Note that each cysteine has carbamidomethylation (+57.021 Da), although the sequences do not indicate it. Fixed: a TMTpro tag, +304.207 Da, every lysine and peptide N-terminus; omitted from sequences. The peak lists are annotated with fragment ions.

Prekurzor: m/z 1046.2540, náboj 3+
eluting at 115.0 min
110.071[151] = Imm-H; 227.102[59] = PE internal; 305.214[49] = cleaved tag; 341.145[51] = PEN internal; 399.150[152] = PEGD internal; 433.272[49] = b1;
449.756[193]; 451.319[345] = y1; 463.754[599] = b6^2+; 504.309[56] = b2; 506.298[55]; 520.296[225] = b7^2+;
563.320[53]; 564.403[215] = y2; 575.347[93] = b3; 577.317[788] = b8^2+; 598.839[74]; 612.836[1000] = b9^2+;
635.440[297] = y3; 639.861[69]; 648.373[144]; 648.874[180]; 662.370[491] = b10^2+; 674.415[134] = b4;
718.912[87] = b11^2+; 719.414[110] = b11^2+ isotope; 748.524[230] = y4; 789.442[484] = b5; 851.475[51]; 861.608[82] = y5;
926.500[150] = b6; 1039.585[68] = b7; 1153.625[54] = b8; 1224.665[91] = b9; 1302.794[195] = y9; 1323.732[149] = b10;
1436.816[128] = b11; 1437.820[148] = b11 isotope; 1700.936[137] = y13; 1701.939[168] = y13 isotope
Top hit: QAAVDHINAVIPEGDPENTLLALK [99%]
Modifications: only the fixed ones; Molecular formula: C127[13C]14H232N32[15N]4O43; Theoretical neutral mass: 3135.7425 Da; Error: -0.7 ppm; Explained intensity: 90%; Bond coverage: 17 of 23; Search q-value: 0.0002

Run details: The sample is from Homo sapiens. Experimental condition: strain: GSC456; material: glioblastoma stem cells; health: glioblastoma; fraction: 04. The proteins underwent trypsin digestion. The mass spectrometer used was Orbitrap Fusion Lumos, with HCD as the fragmentation method.